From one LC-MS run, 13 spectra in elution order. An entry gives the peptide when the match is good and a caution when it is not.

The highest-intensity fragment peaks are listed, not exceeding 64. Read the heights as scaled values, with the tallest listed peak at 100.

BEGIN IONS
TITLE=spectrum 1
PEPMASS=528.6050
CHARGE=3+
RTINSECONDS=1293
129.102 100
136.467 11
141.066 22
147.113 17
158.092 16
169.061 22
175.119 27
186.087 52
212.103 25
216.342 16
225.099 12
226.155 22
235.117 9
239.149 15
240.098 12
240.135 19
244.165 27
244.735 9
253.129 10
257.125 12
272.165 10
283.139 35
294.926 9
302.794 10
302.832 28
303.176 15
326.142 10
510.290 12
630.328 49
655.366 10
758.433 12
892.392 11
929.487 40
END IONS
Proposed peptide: ANAAGNGVGNKGNANVR (0.90)
Mass error: +0.5 ppm
Assigned peaks:
186.087: b2
630.328: y6
929.487: y9
175.119: y1
169.061: b2-NH3
158.092: a2
257.125: b3
758.433: y7
240.098: b3-NH3

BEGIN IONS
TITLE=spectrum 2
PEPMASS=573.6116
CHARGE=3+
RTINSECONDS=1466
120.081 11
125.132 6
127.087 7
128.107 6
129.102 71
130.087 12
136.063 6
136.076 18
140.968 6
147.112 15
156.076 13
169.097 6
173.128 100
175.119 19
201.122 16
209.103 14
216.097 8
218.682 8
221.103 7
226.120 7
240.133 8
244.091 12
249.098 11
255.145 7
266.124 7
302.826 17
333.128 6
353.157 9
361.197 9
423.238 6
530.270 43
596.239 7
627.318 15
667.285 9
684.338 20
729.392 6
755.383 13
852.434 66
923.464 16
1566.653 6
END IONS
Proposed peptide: SLNESQHAPAGPPSNGR (0.99)
Mass error: -0.1 ppm
Assigned peaks:
173.128: a2
852.434: y9
530.270: y5
684.338: y7
175.119: y1
923.464: y10
201.122: b2
627.318: y6
209.103: int HA
755.383: y8
244.091: int NE
353.157: int SQH
240.133: int APA
216.097: int SQ
266.124: int QH
226.120: int PAG
169.097: int AP

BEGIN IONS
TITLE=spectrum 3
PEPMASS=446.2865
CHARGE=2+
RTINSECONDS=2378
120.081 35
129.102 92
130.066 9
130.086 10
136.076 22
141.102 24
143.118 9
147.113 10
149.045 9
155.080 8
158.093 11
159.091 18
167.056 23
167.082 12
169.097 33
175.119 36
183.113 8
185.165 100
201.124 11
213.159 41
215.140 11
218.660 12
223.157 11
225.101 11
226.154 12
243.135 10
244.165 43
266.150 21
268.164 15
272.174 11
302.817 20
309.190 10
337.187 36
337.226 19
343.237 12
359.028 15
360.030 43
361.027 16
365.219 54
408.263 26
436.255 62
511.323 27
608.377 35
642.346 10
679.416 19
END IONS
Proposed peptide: IVAPPAVPK (0.99)
Mass error: -0.6 ppm
Assigned peaks:
185.165: a2
129.102: y1-H2O
365.219: int VAPP
244.165: y2
213.159: b2
337.187: int APPA
608.377: y6
511.323: y5
266.150: int APP
679.416: y7
268.164: int VAP
343.237: y3
226.154: y2-H2O
147.113: y1
130.086: y1-NH3

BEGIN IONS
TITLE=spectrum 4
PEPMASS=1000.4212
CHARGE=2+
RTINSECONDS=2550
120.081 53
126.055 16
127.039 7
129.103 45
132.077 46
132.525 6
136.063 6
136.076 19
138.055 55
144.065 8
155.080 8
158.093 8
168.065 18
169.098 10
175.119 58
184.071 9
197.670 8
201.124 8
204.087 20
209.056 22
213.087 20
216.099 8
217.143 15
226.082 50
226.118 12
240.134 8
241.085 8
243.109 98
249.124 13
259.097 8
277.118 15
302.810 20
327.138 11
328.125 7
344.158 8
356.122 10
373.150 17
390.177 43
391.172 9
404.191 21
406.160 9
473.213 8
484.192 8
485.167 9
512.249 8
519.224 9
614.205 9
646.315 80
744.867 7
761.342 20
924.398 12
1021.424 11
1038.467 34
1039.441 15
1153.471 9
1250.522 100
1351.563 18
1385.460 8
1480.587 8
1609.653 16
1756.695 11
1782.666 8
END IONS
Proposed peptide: NQFEETPDNYDLENDR selected as M+1 (0.99)
Assigned peaks:
1250.522: y10
243.109: b2
646.315: y5
175.119: y1
120.081: immonium F
226.082: b2-NH3
390.177: b3
1038.467: y8
404.191: y3
213.087: int PD
761.342: y6
136.076: immonium Y
1351.563: y11
373.150: b3-NH3
1609.653: y13
277.118: int FE
249.124: int FE-CO
924.398: y7
1021.424: y8-NH3
1756.695: y14
406.160: int FEE
1153.471: y9
519.224: b4
158.093: y1-NH3

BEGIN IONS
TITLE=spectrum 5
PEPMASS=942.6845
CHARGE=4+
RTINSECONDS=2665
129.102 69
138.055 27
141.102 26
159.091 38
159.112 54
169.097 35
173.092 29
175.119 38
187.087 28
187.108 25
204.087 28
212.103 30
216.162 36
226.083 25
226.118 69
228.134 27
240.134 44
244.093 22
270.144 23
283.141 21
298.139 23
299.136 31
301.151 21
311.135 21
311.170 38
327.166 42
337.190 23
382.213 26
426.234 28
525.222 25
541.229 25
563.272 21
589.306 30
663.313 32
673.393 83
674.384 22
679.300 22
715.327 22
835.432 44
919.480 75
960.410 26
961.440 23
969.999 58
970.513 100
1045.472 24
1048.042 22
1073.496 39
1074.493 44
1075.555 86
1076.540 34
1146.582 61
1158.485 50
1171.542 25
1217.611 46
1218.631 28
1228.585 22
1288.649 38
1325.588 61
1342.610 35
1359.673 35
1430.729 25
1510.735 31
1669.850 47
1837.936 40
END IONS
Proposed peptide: AWDDERAAENLAQNESEPQTPANEEPAEPAEKTK selected as M+2 (0.60); else none of these (0.40)
Assigned peaks:
970.513: y9
673.393: y6
129.102: y1-H2O
1325.588: b12-NH3
1158.485: b10
159.091: immonium W
1342.610: b12
663.313: y12-NH3++
1510.735: y14
1228.585: y11

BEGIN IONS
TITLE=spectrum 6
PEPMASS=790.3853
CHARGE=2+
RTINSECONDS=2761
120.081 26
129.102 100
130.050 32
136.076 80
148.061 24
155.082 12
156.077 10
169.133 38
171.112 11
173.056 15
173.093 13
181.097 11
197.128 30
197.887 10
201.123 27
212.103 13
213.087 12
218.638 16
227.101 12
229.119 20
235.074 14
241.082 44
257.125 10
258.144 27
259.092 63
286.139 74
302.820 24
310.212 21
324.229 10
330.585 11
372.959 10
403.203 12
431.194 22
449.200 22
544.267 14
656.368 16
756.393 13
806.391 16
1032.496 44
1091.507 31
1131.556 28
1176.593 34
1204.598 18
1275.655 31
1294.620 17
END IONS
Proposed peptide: DGLYVSERGNIVEE (0.99)
Mass error: +2.2 ppm
Assigned peaks:
136.076: immonium Y
286.139: b3
259.092: y2-H2O
1032.496: y9
1176.593: a11
130.050: y1-H2O
1091.507: b10
1131.556: y10
258.144: a3
201.123: int VE-CO
148.061: y1
431.194: b4-H2O
449.200: b4
229.119: int VE
1204.598: b11
1294.620: y11
173.056: b2
171.112: int GL

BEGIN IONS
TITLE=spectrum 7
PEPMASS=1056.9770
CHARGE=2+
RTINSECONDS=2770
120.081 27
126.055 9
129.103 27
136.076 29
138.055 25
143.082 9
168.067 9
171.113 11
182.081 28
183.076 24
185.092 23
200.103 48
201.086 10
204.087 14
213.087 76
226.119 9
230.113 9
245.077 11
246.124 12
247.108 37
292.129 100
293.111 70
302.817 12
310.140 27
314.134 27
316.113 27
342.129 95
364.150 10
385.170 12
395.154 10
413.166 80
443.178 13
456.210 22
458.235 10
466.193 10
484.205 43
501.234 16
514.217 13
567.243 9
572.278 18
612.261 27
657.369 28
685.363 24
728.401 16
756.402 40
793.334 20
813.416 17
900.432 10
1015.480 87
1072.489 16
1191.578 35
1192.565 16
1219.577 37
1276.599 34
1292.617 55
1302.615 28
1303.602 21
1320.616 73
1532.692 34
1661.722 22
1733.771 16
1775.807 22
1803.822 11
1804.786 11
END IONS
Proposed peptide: TARENLAGSDGFTPDEAAQY (0.99)
Mass error: -0.1 ppm
Assigned peaks:
292.129: y2-H2O
342.129: int PDE
1015.480: b10
413.166: int PDEA
1320.616: b13
293.111: y2-NH3
1292.617: a13
484.205: int PDEAA
756.402: b7
1219.577: b12
1191.578: a12
1532.692: b15
136.076: immonium Y
657.369: a6
1302.615: b13-H2O
182.081: y1
314.134: int TPD
310.140: y2
316.113: int DEA
120.081: immonium F
612.261: int PDEAAQ
685.363: b6
1775.807: a18
1661.722: b16
1303.602: b13-NH3
793.334: y7
572.278: b5
813.416: b8
1072.489: b11
728.401: a7
443.178: int TPDE
1803.822: b18
364.150: y3-NH3
458.235: b4

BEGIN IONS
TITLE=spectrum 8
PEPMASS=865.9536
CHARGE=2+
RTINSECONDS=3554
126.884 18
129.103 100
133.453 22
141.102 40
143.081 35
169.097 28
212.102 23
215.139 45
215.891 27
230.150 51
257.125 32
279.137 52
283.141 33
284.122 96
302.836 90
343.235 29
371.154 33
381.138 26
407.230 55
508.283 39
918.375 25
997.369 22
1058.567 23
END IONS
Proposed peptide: AANPADSLGLAELTKM(ox)L (0.70); else none of these (0.30)
Assigned peaks:
284.122: int PAD
407.230: y3
279.137: y2
215.139: y2-CH4SO
508.283: y4
143.081: b2
371.154: int PADS
283.141: int ANP
257.125: b3
343.235: y3-CH4SO

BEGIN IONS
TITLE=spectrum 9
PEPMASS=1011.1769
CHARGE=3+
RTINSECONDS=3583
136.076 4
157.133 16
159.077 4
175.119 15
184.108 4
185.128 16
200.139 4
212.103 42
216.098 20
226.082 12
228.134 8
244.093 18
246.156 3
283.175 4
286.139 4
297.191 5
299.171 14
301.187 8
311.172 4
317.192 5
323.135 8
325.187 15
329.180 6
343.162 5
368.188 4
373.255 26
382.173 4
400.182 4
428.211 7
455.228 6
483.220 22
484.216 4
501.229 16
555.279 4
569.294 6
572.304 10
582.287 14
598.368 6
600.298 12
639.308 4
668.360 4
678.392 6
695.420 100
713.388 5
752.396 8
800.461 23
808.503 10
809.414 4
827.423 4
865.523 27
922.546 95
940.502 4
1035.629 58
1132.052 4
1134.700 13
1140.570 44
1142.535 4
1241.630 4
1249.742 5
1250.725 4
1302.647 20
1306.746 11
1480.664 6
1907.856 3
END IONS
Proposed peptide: ALNEPNIPGGVSEAGLRDYYDQIADVVR (0.90)
Mass error: +1.4 ppm
Assigned peaks:
1140.570: y21++
212.103: int PGG
373.255: y3
800.461: y7
1302.647: y24++
157.133: a2
185.128: b2
175.119: y1
325.187: int PNI
299.171: b3
752.396: b7
428.211: b4
1132.052: y21-NH3++
311.172: int PGGV
286.139: int ADV
136.076: immonium Y
1241.630: y10
639.308: b6

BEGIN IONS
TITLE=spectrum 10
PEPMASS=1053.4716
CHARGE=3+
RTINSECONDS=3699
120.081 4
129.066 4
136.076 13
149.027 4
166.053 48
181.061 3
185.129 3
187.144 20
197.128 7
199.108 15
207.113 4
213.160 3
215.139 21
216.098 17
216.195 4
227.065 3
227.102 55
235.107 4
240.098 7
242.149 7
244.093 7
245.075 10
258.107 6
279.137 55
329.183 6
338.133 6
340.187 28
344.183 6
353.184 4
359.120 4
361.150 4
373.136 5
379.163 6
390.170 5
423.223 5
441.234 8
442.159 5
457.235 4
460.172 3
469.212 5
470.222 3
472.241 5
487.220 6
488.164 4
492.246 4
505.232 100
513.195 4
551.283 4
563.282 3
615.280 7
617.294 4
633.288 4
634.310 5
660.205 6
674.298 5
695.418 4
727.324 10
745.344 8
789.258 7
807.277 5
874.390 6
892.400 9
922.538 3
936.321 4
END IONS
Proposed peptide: TIEQSDAFGDEDQDEVLAAYSQLQPEIM(ox) (0.90)
Mass error: +0.3 ppm
Assigned peaks:
505.232: y4
279.137: y2
227.102: int PE
166.053: y1
340.187: int PEI
215.139: b2
187.144: a2
216.098: int QS
199.108: int PE-CO
136.076: immonium Y
727.324: b7-H2O
245.075: int DE
892.400: b8
441.234: y4-CH4SO
745.344: b7
242.149: int QL
240.098: int EQ-H2O
197.128: b2-H2O
244.093: int DQ
615.280: y5-H2O
329.183: int SQL
344.183: b3
874.390: b8-H2O
258.107: int EQ
487.220: y4-H2O
379.163: int YSQ
390.170: y3-H2O
674.298: b6
472.241: b4
373.136: int EDQ
207.113: int AY-CO
492.246: int YSQL
359.120: int DQD
488.164: int DEDQ
633.288: y5
120.081: immonium F
361.150: int YSQ-H2O
235.107: int AY
185.129: int LA
213.160: int VL
227.065: int DE-H2O

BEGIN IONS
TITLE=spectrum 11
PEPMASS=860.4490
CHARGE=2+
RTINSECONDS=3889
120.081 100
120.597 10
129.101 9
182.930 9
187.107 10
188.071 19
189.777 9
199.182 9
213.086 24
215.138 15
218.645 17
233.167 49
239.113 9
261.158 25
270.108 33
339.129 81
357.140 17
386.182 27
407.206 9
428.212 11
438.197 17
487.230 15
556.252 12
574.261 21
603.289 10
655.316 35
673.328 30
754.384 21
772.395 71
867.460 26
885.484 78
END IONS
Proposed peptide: TFHTSVVLPDGSVFIT (0.90)
Mass error: -2.6 ppm
Assigned peaks:
120.081: immonium F
885.484: b8
772.395: b7
233.167: int FI-CO
655.316: b6-H2O
270.108: int PDG
673.328: b6
386.182: b3
867.460: b8-H2O
261.158: int FI
213.086: int PD
754.384: b7-H2O
574.261: b5
357.140: int PDGS
487.230: b4
215.138: y2-H2O
556.252: b5-H2O
187.107: int SV
239.113: int HT

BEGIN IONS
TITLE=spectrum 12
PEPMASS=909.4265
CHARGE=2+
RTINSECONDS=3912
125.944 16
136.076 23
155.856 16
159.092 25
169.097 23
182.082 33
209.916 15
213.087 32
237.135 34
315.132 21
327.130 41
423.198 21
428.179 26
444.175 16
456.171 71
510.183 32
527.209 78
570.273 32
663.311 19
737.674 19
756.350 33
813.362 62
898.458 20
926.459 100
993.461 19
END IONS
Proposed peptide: VHADFWGIPDNEALAY (0.90)
Mass error: -2.0 ppm
Assigned peaks:
926.459: b8
527.209: int PDNEA
456.171: int PDNE
813.362: b7
327.130: int PDN
237.135: b2
182.082: y1
756.350: b6
570.273: b5
213.087: int PD
159.092: immonium W
136.076: immonium Y
315.132: int NEA
423.198: b4
898.458: a8
663.311: y6-NH3

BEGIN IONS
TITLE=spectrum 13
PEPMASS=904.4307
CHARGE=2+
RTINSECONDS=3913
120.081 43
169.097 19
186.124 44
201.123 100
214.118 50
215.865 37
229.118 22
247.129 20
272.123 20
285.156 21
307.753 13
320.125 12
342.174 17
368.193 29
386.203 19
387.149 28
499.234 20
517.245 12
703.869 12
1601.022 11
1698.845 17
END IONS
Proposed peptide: NVATMINNLGFDGVDID (0.90)
Mass error: +0.6 ppm
Assigned peaks:
214.118: b2
186.124: a2
120.081: immonium F
368.193: b4-H2O
387.149: int DGVD
229.118: y2-H2O
285.156: b3
247.129: y2
272.123: int DGV
499.234: b5-H2O
386.203: b4
342.174: int INN
517.245: b5
320.125: int GFD

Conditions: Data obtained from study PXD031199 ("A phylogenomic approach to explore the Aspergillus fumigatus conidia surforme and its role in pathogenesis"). Sample details: material: conidial surface peptides (trypsin shaving); medium: potato dextrose agar. Digestion was done with trypsin. Measurements were performed with Q Exactive HF as the instrument.